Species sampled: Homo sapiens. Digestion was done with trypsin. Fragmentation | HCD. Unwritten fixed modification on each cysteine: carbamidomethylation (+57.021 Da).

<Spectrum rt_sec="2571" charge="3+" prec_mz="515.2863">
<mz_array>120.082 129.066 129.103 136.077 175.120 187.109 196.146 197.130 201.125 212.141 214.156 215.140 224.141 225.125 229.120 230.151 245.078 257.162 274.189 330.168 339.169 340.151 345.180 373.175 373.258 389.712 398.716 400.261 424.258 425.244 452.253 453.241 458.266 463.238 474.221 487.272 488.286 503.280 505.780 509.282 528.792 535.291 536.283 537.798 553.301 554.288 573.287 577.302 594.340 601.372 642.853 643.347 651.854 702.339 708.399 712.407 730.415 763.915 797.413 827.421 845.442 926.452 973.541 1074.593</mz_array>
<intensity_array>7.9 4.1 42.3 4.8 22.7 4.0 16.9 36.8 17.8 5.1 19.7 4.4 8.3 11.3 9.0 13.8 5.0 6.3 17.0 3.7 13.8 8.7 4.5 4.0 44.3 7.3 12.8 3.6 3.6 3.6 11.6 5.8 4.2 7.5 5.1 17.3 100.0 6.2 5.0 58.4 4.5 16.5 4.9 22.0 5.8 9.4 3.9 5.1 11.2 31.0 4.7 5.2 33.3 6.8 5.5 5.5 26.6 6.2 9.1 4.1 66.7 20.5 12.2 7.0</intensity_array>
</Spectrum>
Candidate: QLDLTKN(+0.98)EIDVVR
Probability: 99%
Elemental formula: C66H114N18O24
Calculated monoisotopic mass: 1542.8253 Da
Mass error: +7.6 ppm
Share of listed intensity explained: 82%
Organism: Homo sapiens
Observed mass: 1542.837 Da
Stretches of unproven order: none
Peak labels: 175.120 -> y1 | 197.130 -> int. LT-H2O | 201.125 -> int. LD-CO | 212.141 -> int. TK-H2O | 214.156 -> a2 | 215.140 -> int. LT | 224.141 -> b2-H2O | 225.125 -> b2-NH3 | 229.120 -> int. LD | 230.151 -> int. TK | 245.078 -> int. N(+0.98)E | 257.162 -> y2-NH3 | 274.189 -> y2 | 330.168 -> int. DLT | 339.169 -> b3-H2O | 340.151 -> b3-NH3 | 345.180 -> int. TKN(+0.98) | 373.175 -> int. KN(+0.98)E | 373.258 -> y3 | 398.716 -> b7-H2O++ | 452.253 -> b4-H2O | 453.241 -> b4-NH3 | 458.266 -> int. DLTK | 463.238 -> b8-H2O++ | 474.221 -> int. TKN(+0.98)E | 487.272 -> y8++ | 488.286 -> y4 | 509.282 -> p-H2O+++ | 528.792 -> b9++ | 537.798 -> y9++ | 553.301 -> b5-H2O | 554.288 -> b5-NH3 | 594.340 -> y10++ | 601.372 -> y5 | 642.853 -> y11-H2O++ | 651.854 -> y11++ | 708.399 -> y12++ | 712.407 -> y6-H2O | 730.415 -> y6 | 797.413 -> b7-NH3 | 845.442 -> y7 | 926.452 -> b8-NH3 | 973.541 -> y8 | 1074.593 -> y9